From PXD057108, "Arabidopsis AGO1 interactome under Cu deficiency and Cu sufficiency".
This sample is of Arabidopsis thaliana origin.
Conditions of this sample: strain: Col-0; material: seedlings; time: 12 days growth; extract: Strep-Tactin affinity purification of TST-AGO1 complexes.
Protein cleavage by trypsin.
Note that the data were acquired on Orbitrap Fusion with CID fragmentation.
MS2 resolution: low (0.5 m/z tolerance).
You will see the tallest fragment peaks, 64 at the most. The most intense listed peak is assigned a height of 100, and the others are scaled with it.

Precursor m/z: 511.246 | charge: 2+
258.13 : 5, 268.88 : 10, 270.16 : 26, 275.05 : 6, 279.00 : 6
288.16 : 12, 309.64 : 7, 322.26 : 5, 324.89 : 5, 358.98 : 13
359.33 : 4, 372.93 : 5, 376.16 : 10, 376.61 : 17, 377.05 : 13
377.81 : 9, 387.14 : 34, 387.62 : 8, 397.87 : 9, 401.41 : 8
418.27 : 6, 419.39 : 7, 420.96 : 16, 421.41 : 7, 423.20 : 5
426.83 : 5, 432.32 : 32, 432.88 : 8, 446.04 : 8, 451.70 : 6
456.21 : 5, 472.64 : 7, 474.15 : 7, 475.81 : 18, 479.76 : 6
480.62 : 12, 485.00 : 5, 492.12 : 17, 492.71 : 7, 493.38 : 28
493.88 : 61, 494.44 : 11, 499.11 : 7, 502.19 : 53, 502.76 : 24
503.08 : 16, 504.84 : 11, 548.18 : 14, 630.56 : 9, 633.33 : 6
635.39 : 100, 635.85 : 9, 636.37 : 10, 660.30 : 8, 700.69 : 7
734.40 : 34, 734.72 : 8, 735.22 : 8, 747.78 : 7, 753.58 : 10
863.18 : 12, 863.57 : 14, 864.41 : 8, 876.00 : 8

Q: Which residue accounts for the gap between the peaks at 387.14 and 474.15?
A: The separation is 87.01, consistent with serine (S) at residue mass 87.03.

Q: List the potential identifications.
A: ASEVSESGQK
Match probability: 0.99

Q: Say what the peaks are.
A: y4 (419.39) | y5 (548.18) | y6 (635.39) | y7 (734.40) | y8 (863.57) | y8^2+ (432.32) | y9^2+ (475.81) | b3 (288.16) | b4 (387.14) | b5 (474.15) | y2-NH3 (258.13) | b3-H2O (270.16) | b5-H2O (456.21) | parent-H2O^2+ (502.19) | y8 iso1 (864.41)

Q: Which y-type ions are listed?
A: y4, y5, y6, y7, y8 and y9.

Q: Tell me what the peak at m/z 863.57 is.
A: The peak at m/z 863.57 belongs to y8, i.e. the last 8 residues (EVSESGQK), charge 1+.